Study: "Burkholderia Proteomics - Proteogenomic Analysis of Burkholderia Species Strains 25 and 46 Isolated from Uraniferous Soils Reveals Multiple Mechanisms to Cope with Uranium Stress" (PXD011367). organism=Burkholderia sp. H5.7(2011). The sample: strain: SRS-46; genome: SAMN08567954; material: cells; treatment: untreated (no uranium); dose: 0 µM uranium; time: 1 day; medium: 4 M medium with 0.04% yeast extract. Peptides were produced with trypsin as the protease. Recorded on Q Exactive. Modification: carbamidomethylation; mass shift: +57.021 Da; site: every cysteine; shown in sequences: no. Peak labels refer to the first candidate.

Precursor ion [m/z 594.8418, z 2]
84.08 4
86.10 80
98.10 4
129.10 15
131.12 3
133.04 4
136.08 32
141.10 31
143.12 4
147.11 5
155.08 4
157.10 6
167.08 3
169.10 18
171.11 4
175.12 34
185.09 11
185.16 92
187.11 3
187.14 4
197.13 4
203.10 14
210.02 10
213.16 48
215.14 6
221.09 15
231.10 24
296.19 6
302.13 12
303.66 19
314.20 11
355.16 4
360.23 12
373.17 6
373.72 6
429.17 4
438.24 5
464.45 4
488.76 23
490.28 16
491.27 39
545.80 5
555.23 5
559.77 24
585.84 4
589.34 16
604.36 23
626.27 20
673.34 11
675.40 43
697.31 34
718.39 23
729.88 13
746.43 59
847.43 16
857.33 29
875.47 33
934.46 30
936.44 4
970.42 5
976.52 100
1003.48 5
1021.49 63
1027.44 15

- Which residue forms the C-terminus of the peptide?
  R (arginine).

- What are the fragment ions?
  {"175.12": "y1 +R", "360.23": "y3 +GK", "491.27": "y4 +M", "604.36": "y5 +I", "675.40": "y6 +A", "746.43": "y7 +A", "373.72": "y7^2", "875.47": "y8 +E", "438.24": "y8^2", "976.52": "y9 +T", "488.76": "y9^2", "213.16": "b2 +VL", "314.20": "b3 +T", "296.19": "b3-H2O", "185.16": "a2", "585.84": "prec-H2O^2", "187.14": "LT-CO internal", "197.13": "LT-H2O internal", "203.10": "TE-CO internal", "215.14": "LT internal", "231.10": "TE internal", "302.13": "TEA internal", "373.17": "TEAA internal", "84.08": "imm. K-NH3", "86.10": "imm. L/I"}

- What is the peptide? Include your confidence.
  1. VLTEAAIMGKR (prob. 99%)
Probably co-isolated: YGLCAACYGR [z=2] - b2 221.09, y4 555.23, y5 626.27, y7 857.33, y8 970.42, y9 1027.44